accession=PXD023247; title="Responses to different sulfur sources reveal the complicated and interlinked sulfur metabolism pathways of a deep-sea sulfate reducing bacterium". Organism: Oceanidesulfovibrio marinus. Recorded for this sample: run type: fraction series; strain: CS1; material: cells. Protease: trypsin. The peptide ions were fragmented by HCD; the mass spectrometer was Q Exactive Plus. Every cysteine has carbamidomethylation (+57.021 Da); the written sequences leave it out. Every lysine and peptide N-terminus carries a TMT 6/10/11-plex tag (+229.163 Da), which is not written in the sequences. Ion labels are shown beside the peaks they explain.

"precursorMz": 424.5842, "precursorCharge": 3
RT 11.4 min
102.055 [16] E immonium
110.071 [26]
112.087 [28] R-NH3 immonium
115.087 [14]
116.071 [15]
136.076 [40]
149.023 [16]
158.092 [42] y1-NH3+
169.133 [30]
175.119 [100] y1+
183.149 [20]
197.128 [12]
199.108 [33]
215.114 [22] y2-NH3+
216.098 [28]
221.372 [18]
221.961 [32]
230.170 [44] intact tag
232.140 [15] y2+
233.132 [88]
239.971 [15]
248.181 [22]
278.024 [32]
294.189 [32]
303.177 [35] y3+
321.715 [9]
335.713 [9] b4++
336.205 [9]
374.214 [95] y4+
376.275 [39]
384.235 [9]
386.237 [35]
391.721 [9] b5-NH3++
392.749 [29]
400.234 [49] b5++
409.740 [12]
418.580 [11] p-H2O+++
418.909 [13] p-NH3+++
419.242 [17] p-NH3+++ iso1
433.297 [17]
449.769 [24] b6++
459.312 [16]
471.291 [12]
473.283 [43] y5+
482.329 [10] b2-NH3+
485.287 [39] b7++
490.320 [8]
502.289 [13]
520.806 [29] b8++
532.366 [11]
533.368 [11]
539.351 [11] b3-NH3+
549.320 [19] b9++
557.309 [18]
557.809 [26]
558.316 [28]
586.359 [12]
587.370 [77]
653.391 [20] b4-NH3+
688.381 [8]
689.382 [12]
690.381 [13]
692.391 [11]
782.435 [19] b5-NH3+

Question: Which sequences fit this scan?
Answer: RLGNEVAAGR
Posterior probability: 99%
Runners-up: nothing close

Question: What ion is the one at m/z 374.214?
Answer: The m/z 374.214 peak is y4+, meaning the last 4 residues (AAGR), charge 1+.

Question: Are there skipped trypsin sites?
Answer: 1 skipped, after R1.

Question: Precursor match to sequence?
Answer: theoretical_mz=424.5842; error=-0.1 ppm.

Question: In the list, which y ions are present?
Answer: y1, y2, y3, y4 and y5.